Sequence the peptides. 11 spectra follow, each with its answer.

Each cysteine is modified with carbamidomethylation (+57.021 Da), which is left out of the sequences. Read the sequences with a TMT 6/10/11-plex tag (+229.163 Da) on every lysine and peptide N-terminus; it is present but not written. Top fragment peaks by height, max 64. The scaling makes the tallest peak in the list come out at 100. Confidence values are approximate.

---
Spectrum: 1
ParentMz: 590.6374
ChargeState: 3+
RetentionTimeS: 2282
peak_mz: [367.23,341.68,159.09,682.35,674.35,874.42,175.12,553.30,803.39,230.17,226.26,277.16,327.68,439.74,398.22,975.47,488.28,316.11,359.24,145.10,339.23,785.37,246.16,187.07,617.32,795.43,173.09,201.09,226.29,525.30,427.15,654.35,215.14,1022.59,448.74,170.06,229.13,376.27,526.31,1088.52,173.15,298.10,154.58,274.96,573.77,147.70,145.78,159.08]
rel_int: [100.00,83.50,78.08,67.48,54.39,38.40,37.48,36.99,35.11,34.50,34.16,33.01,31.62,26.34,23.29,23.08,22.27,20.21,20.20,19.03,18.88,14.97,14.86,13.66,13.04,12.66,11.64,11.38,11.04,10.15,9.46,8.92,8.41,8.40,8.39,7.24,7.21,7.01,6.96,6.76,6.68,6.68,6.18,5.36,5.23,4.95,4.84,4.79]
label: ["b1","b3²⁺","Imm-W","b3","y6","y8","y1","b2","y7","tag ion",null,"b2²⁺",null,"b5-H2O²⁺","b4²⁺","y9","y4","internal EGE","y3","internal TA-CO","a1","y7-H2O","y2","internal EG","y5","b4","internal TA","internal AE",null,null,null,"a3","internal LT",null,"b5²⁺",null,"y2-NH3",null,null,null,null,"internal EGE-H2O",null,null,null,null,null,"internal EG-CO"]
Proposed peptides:
* HWELTAEGEEIAR, 0.99
Matched intensity: 85% | Protein match: Phenylalanine--tRNA ligase alpha subunit (FARSA, Q9Y285)

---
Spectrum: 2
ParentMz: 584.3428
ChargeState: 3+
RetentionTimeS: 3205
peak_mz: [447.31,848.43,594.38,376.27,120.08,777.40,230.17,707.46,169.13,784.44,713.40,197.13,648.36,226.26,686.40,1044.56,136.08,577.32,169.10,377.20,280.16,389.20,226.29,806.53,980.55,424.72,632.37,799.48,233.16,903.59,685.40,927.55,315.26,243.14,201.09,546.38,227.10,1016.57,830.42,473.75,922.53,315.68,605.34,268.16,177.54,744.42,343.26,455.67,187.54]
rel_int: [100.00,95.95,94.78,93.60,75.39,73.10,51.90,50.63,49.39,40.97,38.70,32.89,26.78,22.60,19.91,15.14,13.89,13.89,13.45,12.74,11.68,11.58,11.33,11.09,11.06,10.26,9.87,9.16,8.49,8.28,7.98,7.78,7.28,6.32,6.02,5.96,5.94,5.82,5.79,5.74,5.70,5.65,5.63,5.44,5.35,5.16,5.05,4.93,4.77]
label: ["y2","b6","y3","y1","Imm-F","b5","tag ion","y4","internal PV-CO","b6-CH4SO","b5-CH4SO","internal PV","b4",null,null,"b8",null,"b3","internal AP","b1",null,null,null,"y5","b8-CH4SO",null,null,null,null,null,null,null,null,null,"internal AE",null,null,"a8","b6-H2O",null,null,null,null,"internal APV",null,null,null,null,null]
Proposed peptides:
* M[Oxidation]ISAEAPVLFAK, 0.99
Matched intensity: 80% | Protein match: Nuclear transcription factor Y subunit gamma (NFYC, Q13952)

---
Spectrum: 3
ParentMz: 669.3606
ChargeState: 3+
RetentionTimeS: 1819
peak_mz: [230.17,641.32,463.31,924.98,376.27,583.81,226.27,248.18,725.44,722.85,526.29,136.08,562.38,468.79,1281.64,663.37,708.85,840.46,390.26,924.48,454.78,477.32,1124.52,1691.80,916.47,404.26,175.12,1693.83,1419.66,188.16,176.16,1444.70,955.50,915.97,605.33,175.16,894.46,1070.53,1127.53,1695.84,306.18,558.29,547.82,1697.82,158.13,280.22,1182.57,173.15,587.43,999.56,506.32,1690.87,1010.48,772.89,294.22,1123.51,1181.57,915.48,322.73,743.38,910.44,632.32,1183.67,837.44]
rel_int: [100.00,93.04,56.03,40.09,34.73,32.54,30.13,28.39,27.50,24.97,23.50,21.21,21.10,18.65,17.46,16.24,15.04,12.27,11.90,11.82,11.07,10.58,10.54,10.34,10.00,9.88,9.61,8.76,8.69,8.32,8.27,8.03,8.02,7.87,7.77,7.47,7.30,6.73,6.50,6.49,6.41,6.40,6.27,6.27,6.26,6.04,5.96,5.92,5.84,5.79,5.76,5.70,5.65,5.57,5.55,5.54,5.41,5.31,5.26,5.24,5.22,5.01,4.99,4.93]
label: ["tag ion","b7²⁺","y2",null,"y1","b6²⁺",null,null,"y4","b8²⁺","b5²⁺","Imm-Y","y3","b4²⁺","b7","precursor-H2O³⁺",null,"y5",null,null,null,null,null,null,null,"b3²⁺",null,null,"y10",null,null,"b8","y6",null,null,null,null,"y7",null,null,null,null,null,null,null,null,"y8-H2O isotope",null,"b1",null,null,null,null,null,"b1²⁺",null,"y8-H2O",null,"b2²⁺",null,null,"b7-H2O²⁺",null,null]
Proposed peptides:
* KGYEDDDYVSK, 0.99
Matched intensity: 61% | Protein match: Cyclin-H (CCNH, P51946)

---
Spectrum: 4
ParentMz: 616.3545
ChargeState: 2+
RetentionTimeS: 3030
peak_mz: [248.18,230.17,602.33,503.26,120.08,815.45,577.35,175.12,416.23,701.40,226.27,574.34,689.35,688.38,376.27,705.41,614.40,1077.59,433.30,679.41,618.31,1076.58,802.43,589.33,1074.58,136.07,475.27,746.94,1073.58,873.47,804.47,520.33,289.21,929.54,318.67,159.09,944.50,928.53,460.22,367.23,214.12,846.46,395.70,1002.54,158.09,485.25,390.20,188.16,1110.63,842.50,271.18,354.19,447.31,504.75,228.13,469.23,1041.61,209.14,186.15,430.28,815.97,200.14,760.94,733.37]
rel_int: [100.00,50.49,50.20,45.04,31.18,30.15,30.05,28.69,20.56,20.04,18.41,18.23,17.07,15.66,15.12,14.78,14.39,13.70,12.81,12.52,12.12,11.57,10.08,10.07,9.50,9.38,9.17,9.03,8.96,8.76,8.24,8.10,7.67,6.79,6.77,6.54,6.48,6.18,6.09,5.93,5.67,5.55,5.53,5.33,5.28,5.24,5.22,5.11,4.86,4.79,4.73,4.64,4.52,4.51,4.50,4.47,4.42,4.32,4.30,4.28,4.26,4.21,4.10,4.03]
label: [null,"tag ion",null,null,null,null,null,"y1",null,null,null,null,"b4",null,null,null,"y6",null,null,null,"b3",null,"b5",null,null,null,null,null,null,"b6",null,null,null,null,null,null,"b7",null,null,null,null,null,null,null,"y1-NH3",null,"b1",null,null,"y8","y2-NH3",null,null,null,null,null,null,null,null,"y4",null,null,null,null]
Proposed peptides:
* CLDALAALR, 0.90
Matched intensity: 21% | Protein match: Zinc finger RNA-binding protein (ZFR, Q96KR1)

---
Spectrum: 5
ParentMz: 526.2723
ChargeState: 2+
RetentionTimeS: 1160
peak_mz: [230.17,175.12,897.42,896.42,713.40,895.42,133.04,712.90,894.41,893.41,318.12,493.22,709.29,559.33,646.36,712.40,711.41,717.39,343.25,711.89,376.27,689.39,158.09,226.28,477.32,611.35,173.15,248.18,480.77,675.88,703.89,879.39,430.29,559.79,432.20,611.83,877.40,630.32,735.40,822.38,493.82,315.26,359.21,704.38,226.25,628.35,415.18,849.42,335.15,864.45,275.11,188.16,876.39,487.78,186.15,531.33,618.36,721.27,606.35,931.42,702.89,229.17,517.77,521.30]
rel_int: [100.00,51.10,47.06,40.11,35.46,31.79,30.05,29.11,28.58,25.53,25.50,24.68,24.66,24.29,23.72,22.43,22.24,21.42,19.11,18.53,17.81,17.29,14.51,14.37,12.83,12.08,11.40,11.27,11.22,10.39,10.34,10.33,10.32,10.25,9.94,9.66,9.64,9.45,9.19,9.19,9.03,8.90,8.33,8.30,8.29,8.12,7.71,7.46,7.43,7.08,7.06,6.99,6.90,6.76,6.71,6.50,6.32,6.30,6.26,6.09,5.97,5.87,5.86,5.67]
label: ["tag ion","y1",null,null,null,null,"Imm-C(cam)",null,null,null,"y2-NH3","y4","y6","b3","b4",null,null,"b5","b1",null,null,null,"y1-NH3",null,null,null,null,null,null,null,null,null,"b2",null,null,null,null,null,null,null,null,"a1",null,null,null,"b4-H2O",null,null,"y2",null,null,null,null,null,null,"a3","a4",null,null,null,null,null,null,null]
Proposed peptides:
* LSESACR, 0.98
Matched intensity: 39% | Protein match: Son of sevenless homolog 1 (SOS1, Q07889)

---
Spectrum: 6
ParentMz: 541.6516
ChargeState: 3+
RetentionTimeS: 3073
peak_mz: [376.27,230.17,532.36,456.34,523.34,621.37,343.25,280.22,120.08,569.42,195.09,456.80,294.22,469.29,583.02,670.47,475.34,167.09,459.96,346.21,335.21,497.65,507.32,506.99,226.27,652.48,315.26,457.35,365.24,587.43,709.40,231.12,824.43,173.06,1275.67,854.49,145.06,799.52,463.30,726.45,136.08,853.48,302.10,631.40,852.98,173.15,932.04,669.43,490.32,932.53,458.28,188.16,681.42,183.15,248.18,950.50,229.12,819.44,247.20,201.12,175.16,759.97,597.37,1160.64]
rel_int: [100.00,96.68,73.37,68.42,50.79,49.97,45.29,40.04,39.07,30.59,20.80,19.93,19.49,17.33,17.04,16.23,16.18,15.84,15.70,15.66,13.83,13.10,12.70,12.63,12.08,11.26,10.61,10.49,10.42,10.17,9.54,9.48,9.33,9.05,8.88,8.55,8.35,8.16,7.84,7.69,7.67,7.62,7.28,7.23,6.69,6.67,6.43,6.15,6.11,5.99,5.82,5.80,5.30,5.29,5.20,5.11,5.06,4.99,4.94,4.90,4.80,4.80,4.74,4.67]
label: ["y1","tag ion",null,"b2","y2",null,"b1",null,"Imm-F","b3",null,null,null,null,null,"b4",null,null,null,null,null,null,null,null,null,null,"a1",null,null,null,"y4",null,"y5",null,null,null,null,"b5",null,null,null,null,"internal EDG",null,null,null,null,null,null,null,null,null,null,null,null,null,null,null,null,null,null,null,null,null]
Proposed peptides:
* IIITEDGEFK, 0.99
Matched intensity: 44% | Protein match: DNA-directed RNA polymerase II subunit RPB1 (POLR2A, P24928)

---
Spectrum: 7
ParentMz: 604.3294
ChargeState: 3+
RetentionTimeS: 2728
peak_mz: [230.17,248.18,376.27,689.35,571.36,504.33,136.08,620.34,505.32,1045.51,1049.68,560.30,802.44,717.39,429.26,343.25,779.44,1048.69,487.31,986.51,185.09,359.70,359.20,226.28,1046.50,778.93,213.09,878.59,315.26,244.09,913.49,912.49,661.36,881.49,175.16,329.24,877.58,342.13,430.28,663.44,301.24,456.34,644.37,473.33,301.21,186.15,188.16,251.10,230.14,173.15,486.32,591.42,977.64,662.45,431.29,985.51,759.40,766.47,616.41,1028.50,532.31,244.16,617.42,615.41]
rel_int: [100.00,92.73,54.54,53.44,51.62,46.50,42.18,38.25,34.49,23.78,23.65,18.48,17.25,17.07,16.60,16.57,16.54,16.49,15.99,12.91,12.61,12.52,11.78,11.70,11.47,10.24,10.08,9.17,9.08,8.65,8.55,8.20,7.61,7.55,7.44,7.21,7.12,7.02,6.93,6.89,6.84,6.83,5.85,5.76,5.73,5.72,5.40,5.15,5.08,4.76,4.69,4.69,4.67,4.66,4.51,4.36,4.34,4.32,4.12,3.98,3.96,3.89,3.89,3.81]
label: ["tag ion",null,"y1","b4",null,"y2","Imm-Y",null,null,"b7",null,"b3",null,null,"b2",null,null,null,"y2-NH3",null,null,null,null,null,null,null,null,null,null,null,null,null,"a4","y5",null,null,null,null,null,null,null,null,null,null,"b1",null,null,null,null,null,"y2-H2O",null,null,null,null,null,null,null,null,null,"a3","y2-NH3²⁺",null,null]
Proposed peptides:
* AQMELQDYVQK, 0.99
Matched intensity: 40% | Protein match: Nuclear receptor subfamily 2 group C member 2 (NR2C2, P49116)

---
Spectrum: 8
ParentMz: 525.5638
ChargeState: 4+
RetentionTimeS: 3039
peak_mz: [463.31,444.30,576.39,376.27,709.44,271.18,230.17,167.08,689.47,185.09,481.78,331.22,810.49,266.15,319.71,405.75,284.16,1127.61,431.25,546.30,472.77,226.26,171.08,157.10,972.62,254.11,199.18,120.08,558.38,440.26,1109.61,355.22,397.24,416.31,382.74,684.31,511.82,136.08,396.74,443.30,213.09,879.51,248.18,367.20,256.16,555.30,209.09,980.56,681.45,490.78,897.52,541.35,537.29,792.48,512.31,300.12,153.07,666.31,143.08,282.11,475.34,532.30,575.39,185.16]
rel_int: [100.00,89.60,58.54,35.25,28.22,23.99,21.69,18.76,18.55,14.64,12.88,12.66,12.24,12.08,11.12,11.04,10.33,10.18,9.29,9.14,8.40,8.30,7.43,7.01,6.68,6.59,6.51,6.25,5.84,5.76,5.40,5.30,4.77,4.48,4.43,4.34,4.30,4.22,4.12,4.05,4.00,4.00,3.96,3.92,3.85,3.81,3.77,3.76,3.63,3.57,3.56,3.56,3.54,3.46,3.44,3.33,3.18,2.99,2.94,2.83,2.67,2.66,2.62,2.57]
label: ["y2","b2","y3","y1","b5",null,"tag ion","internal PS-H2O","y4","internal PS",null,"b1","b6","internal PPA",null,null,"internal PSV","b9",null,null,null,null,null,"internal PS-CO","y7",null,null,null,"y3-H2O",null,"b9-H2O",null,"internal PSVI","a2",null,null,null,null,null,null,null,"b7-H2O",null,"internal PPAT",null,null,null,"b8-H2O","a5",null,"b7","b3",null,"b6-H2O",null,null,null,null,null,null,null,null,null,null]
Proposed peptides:
* TLPPATSTEPSVILSK, 0.99
Matched intensity: 70% | Protein match: Protein LYRIC (MTDH, Q86UE4)

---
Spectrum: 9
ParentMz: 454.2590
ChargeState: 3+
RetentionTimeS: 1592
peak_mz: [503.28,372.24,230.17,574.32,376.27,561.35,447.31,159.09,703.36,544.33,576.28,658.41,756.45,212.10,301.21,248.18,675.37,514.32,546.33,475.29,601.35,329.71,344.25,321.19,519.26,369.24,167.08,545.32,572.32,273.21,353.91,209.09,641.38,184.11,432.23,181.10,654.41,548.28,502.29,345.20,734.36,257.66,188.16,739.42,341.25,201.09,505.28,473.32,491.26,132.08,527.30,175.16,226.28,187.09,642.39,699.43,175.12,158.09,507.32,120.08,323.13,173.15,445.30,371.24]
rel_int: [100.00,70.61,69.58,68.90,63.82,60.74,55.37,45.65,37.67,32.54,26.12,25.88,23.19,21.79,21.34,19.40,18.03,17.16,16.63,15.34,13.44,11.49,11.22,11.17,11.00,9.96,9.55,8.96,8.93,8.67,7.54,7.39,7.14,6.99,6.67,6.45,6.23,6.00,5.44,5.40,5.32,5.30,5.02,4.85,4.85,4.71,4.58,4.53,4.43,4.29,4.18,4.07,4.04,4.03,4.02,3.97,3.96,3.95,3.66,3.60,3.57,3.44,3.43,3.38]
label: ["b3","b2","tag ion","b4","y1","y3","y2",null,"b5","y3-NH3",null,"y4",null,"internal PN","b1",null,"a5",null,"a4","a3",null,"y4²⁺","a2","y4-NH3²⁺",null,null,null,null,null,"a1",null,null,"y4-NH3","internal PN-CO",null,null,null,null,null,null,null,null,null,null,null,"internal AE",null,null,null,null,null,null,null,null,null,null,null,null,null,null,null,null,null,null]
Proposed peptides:
* AAMAEPNAK, 0.99
Matched intensity: 68% | Protein match: Squalene monooxygenase (SQLE, Q14534)

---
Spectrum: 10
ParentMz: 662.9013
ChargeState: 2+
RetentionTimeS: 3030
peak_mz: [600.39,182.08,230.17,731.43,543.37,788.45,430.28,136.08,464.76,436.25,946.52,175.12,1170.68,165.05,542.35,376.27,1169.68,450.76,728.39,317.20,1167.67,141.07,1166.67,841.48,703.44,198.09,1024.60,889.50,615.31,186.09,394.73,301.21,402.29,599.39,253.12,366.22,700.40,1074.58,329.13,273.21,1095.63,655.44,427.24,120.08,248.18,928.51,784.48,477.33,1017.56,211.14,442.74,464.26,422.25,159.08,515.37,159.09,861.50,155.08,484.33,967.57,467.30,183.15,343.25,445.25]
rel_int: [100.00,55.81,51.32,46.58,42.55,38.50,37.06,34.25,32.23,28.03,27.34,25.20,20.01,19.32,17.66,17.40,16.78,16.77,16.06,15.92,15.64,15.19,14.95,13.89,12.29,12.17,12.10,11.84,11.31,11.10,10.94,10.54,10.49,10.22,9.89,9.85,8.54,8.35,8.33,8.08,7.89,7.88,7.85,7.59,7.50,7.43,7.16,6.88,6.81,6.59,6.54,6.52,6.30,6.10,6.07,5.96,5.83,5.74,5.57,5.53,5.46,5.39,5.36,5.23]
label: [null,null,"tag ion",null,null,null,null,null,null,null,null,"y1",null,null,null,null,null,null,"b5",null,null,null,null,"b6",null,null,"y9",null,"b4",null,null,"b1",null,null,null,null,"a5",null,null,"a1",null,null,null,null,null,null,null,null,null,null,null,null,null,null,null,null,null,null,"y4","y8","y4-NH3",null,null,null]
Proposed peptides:
* AGPCILPIVR, 0.90
Matched intensity: 17% | Protein match: Activated CDC42 kinase 1 (TNK2, Q07912)

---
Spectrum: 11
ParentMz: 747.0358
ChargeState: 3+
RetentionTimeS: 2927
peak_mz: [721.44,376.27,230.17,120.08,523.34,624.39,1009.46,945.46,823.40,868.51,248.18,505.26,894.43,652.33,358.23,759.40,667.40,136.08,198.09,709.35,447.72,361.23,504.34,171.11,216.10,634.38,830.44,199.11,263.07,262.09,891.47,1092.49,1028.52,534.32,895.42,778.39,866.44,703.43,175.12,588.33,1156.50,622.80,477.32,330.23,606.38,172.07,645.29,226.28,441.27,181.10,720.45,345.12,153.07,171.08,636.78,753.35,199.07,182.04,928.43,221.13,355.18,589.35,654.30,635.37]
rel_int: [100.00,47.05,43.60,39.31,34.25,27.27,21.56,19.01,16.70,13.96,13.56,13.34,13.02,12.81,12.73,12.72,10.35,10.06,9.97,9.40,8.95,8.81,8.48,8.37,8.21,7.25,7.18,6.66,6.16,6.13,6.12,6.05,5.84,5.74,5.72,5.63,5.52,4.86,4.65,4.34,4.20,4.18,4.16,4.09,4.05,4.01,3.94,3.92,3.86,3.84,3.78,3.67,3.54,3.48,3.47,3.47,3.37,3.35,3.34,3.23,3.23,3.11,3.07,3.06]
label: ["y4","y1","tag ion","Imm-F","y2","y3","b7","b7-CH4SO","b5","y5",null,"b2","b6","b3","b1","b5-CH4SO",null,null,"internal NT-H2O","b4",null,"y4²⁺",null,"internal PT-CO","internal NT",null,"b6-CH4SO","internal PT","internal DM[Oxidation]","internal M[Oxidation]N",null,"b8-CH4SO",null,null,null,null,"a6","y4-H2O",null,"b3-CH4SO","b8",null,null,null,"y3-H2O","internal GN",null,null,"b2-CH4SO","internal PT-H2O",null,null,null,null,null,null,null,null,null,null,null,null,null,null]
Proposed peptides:
* QM[Oxidation]FGNADM[Oxidation]NTFPTFK, 0.99
Matched intensity: 77% | Protein match: ATP synthase peripheral stalk subunit F6, mitochondrial (ATP5PF, P18859)

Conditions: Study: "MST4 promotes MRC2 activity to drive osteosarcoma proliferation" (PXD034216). Biological source: Homo sapiens. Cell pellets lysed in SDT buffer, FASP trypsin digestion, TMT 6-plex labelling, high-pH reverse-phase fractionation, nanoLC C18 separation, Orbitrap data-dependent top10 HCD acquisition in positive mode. Recorded for this sample: strain: SaOS-2; material: osteosarcoma cells; tmt mix: MST4 overexpression and empty vector control, three replicates each. Proteolytic enzyme: trypsin. The instrument was Orbitrap Fusion, and the fragmentation method was HCD.